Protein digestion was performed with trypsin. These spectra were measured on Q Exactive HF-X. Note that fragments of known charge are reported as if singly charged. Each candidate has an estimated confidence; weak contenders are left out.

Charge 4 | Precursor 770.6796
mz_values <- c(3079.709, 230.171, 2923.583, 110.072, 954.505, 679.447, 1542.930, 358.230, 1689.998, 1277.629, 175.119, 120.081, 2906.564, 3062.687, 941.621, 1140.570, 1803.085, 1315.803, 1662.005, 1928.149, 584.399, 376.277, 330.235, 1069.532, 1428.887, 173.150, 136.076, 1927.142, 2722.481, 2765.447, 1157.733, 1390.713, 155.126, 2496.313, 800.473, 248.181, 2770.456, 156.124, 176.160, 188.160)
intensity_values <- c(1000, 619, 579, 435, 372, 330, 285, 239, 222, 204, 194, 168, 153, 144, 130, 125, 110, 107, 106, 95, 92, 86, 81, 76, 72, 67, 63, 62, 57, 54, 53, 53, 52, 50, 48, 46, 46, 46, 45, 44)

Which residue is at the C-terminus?
R (arginine).

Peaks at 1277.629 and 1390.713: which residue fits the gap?
For a gap of 113.084, the match is leucine or isoleucine (L/I), with residue mass 113.084.

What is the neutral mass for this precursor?
Mass (neutral) 3078.689 Da, computed as (m/z − 1.00728) × 4.

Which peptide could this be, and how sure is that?
[TMT6plex]-QLISEK[TMT6plex]GTINFLHADC[Carbamidomethyl]DK[TMT6plex]FR
Confidence: 0.99

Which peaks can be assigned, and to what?
175.119 (y1), 679.447 (y3), 954.505 (y5), 1069.532 (y6), 1140.570 (y7), 1277.629 (y8), 1390.713 (y9), 2496.313 (y17), 2722.481 (y19), 358.230 (b1), 584.399 (b3), 800.473 (b5), 1157.733 (b6), 1315.803 (b8), 1428.887 (b9), 1542.930 (b10), 1689.998 (b11), 1803.085 (b12), 330.235 (a1), 1662.005 (a11), 3079.709 (parent), 110.072 (imm(H)), 120.081 (imm(F)), 230.171 (cleaved tag)

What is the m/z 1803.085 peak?
That peak, m/z 1803.085, is b12: the first 12 residues (QLISEKGTINFL), charge 1+.